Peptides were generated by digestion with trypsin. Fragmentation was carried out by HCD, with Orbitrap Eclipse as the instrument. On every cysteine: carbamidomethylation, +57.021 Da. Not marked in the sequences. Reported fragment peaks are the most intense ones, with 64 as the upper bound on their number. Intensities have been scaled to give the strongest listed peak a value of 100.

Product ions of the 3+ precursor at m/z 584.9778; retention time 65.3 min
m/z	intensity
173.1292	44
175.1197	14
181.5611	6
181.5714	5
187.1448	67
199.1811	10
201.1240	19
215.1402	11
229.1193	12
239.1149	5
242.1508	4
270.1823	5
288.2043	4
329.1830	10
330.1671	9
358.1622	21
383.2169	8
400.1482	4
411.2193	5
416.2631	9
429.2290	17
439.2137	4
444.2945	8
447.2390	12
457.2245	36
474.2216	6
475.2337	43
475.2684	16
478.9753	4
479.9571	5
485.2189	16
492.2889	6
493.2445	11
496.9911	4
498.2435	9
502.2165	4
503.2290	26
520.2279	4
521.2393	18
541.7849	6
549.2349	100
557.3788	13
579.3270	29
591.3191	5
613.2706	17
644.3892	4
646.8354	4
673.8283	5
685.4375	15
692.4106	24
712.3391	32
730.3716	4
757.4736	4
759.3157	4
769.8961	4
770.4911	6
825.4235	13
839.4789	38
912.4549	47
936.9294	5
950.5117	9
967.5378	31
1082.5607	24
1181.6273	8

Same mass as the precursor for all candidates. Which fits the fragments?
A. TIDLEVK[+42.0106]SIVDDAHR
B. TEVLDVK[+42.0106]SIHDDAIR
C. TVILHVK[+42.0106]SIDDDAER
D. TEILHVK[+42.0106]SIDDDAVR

Candidate A. Compare the matched b and y ions: 14 for A, 3 for B, 2 for C and 2 for D.

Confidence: near certain
Marked peaks: y1 175.1197 | a2 187.1448 | b2 215.1402 | b3 330.1671 | int. DLE 358.1622 | y3 383.2169 | y4 498.2435 | y9(2+) 541.7849 | y10(2+) 591.3191 | y5 613.2706 | y11-18(2+) 646.8354 | y6 712.3391 | y13(2+) 769.8961 | y7 825.4235 | y8 912.4549 | y9 1082.5607 | y10 1181.6273
Likely also present: SIQFIYQLR (2+), giving b2 201.1240 | y2 288.2043 | b3 329.1830 | y3 416.2631 | y4 579.3270 | y5 692.4106 | y6 839.4789 | y7 967.5378